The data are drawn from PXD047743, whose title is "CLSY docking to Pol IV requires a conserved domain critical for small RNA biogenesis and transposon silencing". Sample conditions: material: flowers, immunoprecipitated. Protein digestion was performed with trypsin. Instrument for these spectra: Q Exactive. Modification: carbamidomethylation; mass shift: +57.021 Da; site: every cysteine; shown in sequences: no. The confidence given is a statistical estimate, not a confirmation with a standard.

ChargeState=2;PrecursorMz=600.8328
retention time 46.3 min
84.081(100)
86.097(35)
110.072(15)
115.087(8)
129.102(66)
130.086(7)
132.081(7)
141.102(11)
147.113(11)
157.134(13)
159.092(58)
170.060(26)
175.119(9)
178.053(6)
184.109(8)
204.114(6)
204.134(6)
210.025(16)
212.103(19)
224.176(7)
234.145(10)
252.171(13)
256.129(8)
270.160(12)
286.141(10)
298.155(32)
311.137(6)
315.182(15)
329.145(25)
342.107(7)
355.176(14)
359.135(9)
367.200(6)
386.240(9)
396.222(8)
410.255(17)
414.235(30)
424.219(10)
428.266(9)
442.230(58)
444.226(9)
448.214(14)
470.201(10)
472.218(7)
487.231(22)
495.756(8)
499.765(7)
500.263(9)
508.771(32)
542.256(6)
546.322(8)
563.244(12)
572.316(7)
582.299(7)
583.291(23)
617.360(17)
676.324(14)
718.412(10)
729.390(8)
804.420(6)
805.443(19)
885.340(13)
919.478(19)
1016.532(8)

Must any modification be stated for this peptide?
No, nothing to report.

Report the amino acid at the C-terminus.
Lysine, K.

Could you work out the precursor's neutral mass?
1199.651 Da; that is (m/z − 1.00728) times 2.

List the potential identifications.
LAPNSTAALQSK
Estimated confidence: confident, 99%

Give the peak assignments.
  84.081 immonium K-NH3
  86.097 immonium L/I
  129.102 y1-H2O
  130.086 y1-NH3
  147.113 y1
  157.134 a2
  234.145 y2
  396.222 b4
  499.765 y10-H2O++
  500.263 y10-NH3++
  508.771 y10++
  542.256 int(PNSTAA)
  546.322 y5
  617.360 y6
  718.412 y7
  805.443 y8
  919.478 y9
  1016.532 y10